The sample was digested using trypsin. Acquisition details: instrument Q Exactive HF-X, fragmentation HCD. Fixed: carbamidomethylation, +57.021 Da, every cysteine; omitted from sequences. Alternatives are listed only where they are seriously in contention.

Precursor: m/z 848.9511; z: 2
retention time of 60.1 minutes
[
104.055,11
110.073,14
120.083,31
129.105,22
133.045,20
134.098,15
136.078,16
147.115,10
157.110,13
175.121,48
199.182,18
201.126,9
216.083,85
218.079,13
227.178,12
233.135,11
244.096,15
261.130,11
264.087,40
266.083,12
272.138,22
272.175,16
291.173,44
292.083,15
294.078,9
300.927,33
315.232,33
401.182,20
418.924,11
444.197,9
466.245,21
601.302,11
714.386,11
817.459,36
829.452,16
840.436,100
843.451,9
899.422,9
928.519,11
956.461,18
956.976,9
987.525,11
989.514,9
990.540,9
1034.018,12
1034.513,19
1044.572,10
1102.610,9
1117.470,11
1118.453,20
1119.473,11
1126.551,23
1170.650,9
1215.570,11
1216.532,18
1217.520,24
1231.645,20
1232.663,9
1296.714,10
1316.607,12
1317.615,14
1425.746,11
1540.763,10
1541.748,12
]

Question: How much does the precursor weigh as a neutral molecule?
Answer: Computed: 1695.888 Da. Method: (m/z − 1.00728) × 2.

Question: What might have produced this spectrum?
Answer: RDESILQFIEQYR - 0.99

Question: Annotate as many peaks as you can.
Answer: 120.083 (imm F), 136.078 (imm Y), 157.110 (y1-H2O), 175.121 (y1), 272.138 (b2), 401.182 (b3), 466.245 (y3), 601.302 (b5), 714.386 (b6), 840.436 (precursor-NH3++), 989.514 (b8), 1102.610 (b9), 1231.645 (b10), 1296.714 (y10), 1425.746 (y11), 1540.763 (y12)

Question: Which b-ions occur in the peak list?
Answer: b2, b3, b5, b6, b8, b9 and b10.

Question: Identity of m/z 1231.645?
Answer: m/z 1231.645 is due to b10, that is, the first 10 residues (RDESILQFIE), charge 1+.

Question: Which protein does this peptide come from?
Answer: Glutamate--tRNA ligase (gltX, A0AAW9K4M5, Carnobacterium maltaromaticum), residues 258 to 270.

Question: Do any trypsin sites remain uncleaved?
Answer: The count is 1, after R1.